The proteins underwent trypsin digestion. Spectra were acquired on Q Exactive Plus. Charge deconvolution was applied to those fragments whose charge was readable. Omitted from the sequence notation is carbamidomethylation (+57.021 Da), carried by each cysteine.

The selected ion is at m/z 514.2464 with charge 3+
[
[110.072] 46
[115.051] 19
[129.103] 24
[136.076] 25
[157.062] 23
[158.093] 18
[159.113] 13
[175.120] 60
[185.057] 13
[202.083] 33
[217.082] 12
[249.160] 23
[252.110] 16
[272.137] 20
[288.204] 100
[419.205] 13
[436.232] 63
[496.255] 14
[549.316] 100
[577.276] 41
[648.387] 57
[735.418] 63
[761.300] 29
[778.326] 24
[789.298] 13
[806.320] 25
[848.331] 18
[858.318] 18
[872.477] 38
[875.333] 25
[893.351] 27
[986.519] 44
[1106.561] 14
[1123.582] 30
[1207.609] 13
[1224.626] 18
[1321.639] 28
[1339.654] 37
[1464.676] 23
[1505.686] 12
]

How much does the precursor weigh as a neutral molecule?
1539.717 Da, the result of (m/z minus 1.00728) times 3.

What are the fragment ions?
110.07 immonium H, 158.09 y1-NH3, 175.12 y1, 185.06 b2-NH3, 202.08 b2, 217.08 int DT, 252.11 int HN, 272.14 y2-NH3, 419.21 y3-NH3, 436.23 y3, 549.32 y4, 648.39 y5, 735.42 y6, 778.33 a7, 789.30 b7-NH3, 806.32 b7, 872.48 y7, 893.35 b8, 986.52 y8, 1106.56 y9-NH3, 1123.58 y9, 1207.61 y10-NH3, 1224.63 y10, 1321.64 y11-H2O, 1339.65 y11

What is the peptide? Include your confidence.
SNDTHNHSVIFNR
Assignment confidence: firm

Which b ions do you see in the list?
b2, b7 and b8.

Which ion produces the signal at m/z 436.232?
The m/z 436.232 peak is y3, meaning the last 3 residues (FNR), charge 1+.

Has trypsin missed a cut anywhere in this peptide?
None.

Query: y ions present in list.
y1, y3, y4, y5, y6, y7, y8, y9, y10 and y11.